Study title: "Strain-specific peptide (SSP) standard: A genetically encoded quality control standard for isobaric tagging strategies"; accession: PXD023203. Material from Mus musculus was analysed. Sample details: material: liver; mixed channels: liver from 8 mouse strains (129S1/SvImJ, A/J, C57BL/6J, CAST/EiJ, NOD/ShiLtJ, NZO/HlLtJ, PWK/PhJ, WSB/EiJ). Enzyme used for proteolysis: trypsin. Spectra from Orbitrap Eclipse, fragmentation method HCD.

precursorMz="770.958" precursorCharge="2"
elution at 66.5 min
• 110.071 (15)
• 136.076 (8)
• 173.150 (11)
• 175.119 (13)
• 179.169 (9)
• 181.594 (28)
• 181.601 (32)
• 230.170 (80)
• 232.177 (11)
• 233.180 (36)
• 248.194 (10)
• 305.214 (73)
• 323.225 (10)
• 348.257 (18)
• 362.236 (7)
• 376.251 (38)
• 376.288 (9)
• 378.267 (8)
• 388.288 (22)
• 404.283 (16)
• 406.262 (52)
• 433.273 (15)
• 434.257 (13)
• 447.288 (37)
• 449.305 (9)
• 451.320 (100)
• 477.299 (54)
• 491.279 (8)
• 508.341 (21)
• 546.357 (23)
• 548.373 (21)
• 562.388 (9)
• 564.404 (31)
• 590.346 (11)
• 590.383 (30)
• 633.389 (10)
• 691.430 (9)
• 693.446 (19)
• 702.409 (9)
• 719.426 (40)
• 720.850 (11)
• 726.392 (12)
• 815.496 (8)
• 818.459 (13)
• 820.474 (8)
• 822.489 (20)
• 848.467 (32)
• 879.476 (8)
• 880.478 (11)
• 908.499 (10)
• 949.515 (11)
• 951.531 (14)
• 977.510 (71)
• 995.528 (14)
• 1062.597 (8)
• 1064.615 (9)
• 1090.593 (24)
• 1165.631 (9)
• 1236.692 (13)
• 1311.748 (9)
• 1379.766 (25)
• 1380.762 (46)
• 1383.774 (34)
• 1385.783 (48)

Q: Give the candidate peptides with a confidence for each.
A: [+304.2071]-TALEEEIK[+304.2071]
ID confidence: confident, 99%

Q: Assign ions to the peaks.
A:
m/z 305.214: cleaved tag
m/z 378.267: a1
m/z 406.262: b1
m/z 449.305: a2
m/z 451.320: y1
m/z 477.299: b2
m/z 562.388: a3
m/z 564.404: y2
m/z 590.383: b3
m/z 691.430: a4
m/z 693.446: y3
m/z 719.426: b4
m/z 820.474: a5
m/z 822.489: y4
m/z 848.467: b5
m/z 949.515: a6
m/z 951.531: y5
m/z 977.510: b6
m/z 1062.597: a7
m/z 1064.615: y6
m/z 1090.593: b7

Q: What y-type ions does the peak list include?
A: y1, y2, y3, y4, y5 and y6.

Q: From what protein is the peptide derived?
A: Ras GTPase-activating-like protein IQGAP2 (Iqgap2, Q3UQ44), residues 941 to 948.